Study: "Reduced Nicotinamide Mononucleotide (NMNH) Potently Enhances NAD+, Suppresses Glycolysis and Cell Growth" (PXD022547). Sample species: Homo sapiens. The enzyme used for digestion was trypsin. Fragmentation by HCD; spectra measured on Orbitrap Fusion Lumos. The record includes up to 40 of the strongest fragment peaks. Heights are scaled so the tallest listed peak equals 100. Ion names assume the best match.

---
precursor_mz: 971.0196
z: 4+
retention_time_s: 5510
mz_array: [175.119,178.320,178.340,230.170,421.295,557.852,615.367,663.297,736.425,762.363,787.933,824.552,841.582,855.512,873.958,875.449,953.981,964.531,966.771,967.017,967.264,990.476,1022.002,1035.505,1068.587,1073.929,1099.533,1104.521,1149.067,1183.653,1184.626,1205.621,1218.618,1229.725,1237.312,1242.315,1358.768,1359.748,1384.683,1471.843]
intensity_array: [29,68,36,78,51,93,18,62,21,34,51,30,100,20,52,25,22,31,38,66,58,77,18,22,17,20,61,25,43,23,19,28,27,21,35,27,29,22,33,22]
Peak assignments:
175.119  y_1
230.170  cleaved tag
421.295  y_5++
557.852  y_7++
615.367  y_8++
663.297  b_4
736.425  y_10++
762.363  b_5
787.933  b_10++
824.552  y_5-NH3
841.582  y_5
873.958  b_12++
875.449  b_6
953.981  b_13++
964.531  y_20+++
966.771  p-NH3++++
967.017  p-NH3++++ isotope
967.264  p-NH3++++ 2nd isotope
990.476  b_7
1035.505  b_14++
1099.533  b_15++
1104.521  b_8
1149.067  b_16++
1205.621  b_17++
1229.725  y_8
1358.768  y_9
1471.843  y_10
Ranking:
  (+229.16)-TC(+57.02)GDVLDNLK(+229.16)GDC(+57.02)YQVLIEDC(+57.02)IPVLK(+229.16)R | 99%
Molecular formula: C160[13C]12H285N40[15N]3O51S3
Theoretical neutral mass: 3880.0505 Da
Share of listed intensity explained: 77%
Backbone bonds with an ion: 17 of 26
Protein's organism: Homo sapiens
Observed mass: 3880.049 Da
Stretches of unproven order: T1-D4, L9-K10, G11-D12, C21-I22, P23-K26